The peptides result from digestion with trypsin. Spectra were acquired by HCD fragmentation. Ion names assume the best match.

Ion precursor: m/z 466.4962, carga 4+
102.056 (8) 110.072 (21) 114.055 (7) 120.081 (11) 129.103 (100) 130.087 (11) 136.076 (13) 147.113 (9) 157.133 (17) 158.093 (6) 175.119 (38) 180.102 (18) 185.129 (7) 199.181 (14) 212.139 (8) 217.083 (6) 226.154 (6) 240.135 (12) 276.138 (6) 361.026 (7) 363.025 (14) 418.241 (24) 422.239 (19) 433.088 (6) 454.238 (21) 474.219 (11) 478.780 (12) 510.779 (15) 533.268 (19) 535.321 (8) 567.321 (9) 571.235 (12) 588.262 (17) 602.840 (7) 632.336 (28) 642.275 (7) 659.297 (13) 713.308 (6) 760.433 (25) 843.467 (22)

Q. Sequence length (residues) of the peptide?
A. It contains 16 residues.

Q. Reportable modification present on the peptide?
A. Yes, the peptide is modified: oxidation on M10.

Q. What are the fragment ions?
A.
175.119  y(1)
418.241  y(3)
533.268  y(4)
632.336  y(5)
760.433  y(6)
454.238  y(7)++
510.779  y(8)++
567.321  y(9)++
602.840  y(10)++
180.102  b(3)++
474.219  b(4)
588.262  b(5)
659.297  b(6)
158.093  y(1)-NH3
843.467  y(7)-CH4SO
422.239  y(7)-CH4SO++
478.780  y(8)-CH4SO++
535.321  y(9)-CH4SO++
240.135  b(2)-H2O
571.235  b(5)-NH3
642.275  b(6)-NH3
713.308  b(7)-NH3
157.133  internal-AI-CO
185.129  internal-AI
217.083  internal-TD
276.138  internal-M[Oxidation]K
102.056  Imm-E

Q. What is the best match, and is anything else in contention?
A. KETDNAAIIM[Oxidation]KVDKDR
P(correct): 0.99
Competing matches: nothing close

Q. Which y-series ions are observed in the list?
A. y1, y3, y4, y5, y6, y7, y8, y9 and y10.